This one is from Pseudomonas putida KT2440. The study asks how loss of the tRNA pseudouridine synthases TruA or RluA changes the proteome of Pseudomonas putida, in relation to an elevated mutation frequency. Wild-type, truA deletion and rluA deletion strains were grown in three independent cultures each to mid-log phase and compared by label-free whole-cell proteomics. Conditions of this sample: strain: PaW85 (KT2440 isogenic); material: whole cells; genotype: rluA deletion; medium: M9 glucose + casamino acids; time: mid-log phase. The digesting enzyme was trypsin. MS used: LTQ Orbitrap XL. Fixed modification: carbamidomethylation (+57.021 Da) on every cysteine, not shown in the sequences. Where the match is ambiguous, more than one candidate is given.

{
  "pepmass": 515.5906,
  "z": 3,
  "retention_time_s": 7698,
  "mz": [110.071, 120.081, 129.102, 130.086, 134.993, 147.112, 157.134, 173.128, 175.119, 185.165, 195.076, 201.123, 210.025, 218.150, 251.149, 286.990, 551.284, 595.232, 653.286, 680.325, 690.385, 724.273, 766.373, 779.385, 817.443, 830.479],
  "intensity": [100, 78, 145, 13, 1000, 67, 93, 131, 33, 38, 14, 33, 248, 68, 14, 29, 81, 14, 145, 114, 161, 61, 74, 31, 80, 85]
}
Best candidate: HLESEGLVEFADAK
Chance of being right: 0.99
PTMs: none
Chemical formula: C68H105N17O24
Precursor error: -1.2 ppm
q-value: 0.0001
Source protein: Transcriptional regulator, GntR family (PP_3649, Q88GR9)
Location: 64-77
Order not shown by the fragments: H1-L2, E3-G6, F10-D12
Assigned peaks: 110.071 -> immonium H | 120.081 -> immonium F | 129.102 -> y(1)-H2O+ | 130.086 -> y(1)-NH3+ | 147.112 -> y(1)+ | 201.123 -> y(2)-NH3+ | 218.150 -> y(2)+ | 251.149 -> b(2)+ | 551.284 -> y(5)+ | 653.286 -> b(6)+ | 680.325 -> y(6)+ | 766.373 -> b(7)+ | 779.385 -> y(7)+